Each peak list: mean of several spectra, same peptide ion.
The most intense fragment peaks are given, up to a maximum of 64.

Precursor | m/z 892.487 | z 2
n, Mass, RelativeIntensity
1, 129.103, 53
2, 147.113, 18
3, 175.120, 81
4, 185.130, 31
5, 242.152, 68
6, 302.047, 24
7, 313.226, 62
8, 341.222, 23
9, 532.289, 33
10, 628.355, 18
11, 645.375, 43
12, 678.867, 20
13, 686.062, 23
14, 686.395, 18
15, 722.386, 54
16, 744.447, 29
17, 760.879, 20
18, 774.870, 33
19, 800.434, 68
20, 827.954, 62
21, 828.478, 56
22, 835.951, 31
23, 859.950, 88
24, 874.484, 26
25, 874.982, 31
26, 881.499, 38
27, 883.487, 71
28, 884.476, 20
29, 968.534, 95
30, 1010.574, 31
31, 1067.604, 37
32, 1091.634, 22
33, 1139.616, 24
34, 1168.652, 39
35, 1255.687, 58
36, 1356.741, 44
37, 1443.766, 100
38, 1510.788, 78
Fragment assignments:
- 175.120: y1 +R
- 532.289: y4 +NKD
- 645.375: y5 +I
- 744.447: y6 +V
- 881.499: y7 +H
- 968.534: y8 +S
- 1067.604: y9 +V
- 1168.652: y10 +T
- 1255.687: y11 +S
- 1356.741: y12 +T
- 678.867: y12 2+
- 1443.766: y13 +S
- 722.386: y13 2+
- 800.434: y15 2+ +GV
- 835.951: y16 2+ +A
- 185.130: b2 +LA
- 242.152: b3 +G
- 341.222: b4 +V
- 1139.616: b12
- 313.226: a4
- 883.487: parent-H2O 2+
Best candidate: LAGVSTSTVSHVINKDR (prob. 0.99)
Backbone bonds with an ion: 14 of 16
Order taken from the database: N14-D16

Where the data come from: The sample material stems from Escherichia coli. The method of fragmentation was HCD.